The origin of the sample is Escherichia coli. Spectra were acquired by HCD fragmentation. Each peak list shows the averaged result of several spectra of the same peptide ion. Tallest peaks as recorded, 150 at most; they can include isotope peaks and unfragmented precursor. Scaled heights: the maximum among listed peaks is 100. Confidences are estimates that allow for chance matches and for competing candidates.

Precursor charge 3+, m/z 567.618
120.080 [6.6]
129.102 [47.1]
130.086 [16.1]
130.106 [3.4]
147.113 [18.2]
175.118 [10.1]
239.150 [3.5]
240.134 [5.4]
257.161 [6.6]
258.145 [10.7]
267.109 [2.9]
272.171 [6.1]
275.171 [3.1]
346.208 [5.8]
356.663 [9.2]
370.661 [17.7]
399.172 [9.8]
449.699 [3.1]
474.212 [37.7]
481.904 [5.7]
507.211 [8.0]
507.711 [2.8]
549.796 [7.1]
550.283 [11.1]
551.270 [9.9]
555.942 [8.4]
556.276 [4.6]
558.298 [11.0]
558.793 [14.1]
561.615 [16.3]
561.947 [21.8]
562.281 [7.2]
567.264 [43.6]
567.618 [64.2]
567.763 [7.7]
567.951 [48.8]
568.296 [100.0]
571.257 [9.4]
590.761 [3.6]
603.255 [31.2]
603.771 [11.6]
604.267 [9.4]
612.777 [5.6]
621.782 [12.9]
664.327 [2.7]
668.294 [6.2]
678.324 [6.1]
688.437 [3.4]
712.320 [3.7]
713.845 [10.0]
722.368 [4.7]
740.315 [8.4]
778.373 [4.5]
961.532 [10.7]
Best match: RMADEHGTDKTIAQK - confident, 99%
PTMs: none
Elemental formula: C69H117N23O25S
Cleavages seen: 11 of 14
Order not fixed by the main ion series: R1-D4
Assignments:
147.113: y1
275.171: y2
346.208: y3
688.437: y6
961.532: y9
549.796: y10++
474.212: b4
603.255: b5
740.315: b6
370.661: b6++
399.172: b7++
449.699: b8++
507.211: b9++
571.257: b10++
621.782: b11++
678.324: b12++
713.845: b13++
129.102: y1-H2O
130.086: y1-NH3
257.161: y2-H2O
258.145: y2-NH3
612.777: b11-H2O++
712.320: a6
561.615: prec-H2O+++
561.947: prec-NH3+++
567.618: prec+++
267.109: EH internal
130.106: y1-H2O iso1
507.711: b9++ iso1
562.281: prec-NH3+++ iso1
567.951: prec+++ iso1
604.267: b5 iso1